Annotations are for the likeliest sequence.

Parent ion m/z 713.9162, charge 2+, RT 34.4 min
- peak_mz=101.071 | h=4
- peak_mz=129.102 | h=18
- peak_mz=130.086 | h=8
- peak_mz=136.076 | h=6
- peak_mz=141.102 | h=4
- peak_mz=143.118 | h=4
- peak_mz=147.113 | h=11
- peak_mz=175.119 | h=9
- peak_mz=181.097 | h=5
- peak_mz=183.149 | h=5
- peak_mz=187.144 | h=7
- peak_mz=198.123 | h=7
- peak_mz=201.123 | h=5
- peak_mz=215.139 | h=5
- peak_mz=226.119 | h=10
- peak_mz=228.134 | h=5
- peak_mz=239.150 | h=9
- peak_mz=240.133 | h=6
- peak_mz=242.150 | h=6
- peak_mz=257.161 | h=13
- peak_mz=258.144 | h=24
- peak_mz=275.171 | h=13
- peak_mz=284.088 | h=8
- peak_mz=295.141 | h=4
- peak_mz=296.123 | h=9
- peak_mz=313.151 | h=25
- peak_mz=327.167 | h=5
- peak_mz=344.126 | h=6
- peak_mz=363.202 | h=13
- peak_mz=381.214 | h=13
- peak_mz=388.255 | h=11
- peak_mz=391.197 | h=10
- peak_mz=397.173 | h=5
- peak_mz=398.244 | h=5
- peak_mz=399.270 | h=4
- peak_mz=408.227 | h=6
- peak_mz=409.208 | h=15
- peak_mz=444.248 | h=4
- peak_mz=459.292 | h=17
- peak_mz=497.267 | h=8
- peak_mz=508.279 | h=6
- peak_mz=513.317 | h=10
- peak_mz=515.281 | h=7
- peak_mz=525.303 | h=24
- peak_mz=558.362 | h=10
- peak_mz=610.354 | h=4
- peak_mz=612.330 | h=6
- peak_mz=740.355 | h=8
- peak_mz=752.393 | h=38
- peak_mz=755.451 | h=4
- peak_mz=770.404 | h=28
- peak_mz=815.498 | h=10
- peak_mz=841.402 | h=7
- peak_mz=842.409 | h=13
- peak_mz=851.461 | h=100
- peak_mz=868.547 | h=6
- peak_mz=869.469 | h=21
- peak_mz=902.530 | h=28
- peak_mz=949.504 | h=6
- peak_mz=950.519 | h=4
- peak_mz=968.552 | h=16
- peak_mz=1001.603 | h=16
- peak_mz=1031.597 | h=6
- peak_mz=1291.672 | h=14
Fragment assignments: 101.071 -> imm Q; 129.102 -> a1; 130.086 -> y1-17; 147.113 -> y1; 242.150 -> int IAG; 257.161 -> y2-18; 258.144 -> y2-17; 275.171 -> y2; 398.244 -> b4; 459.292 -> y4; 558.362 -> y5; 752.393 -> b7-18; 770.404 -> b7; 851.461 -> b8-18; 869.469 -> b8
Top hit: [Carbamyl]-IIAGDKEVVIAQK
Conf.: fairly confident
Calculated monoisotopic mass: 1425.8191 Da; Bond coverage: 6 of 12; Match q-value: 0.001; From protein: Protein transport protein Sec31A (Sec31a, Q3UPL0); Protein's organism: Mus musculus; Observed mass: 1425.818 Da; Residues whose order the peaks leave open: I1-G4, D5-E7, I10-A11

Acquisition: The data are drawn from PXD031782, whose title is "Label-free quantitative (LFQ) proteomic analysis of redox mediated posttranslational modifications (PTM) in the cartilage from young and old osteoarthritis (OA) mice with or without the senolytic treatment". Sample source (organism): Mus musculus. Experimental condition: strain: C57BL/6; material: knee joint cartilage; health: osteoarthritis (anterior cruciate ligament transection). The protease used was trypsin. Data acquired on Q Exactive HF.